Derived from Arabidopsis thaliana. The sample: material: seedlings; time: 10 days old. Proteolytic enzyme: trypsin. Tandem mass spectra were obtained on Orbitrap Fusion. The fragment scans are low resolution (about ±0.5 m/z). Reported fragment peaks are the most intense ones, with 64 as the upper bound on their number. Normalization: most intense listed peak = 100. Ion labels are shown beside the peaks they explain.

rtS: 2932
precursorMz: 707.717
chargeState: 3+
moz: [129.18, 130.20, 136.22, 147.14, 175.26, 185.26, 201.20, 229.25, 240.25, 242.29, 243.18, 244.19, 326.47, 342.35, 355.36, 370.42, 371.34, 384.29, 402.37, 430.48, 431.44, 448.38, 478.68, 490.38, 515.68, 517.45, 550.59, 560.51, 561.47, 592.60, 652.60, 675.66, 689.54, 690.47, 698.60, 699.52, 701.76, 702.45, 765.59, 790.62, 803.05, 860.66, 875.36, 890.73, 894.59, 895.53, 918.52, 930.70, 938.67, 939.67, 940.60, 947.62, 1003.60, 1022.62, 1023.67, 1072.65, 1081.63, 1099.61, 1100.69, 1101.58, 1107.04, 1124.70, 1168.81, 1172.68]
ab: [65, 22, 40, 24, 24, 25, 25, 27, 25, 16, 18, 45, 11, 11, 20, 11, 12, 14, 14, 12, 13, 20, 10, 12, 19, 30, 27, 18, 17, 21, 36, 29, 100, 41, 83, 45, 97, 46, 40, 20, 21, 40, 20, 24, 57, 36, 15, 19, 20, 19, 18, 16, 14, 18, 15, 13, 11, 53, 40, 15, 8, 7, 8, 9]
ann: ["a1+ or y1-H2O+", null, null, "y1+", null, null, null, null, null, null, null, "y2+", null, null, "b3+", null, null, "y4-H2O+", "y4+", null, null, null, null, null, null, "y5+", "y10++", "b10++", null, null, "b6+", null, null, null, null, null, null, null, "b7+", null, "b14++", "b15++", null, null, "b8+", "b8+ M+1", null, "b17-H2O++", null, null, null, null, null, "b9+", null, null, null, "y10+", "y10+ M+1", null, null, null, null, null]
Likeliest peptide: RVVPAEIEKPDWAIDGTPK
Probability: 99%
Molecular formula: C96H153N25O29
Calculated mass: 2120.1266 Da
Explained intensity: 36%
Backbone bonds with an ion: 10 of 18
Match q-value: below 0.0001
Precursor neutral mass: 2120.129 Da
Order not fixed by the main ion series: R1-V3, P4-E6, D11-I14, G16-T17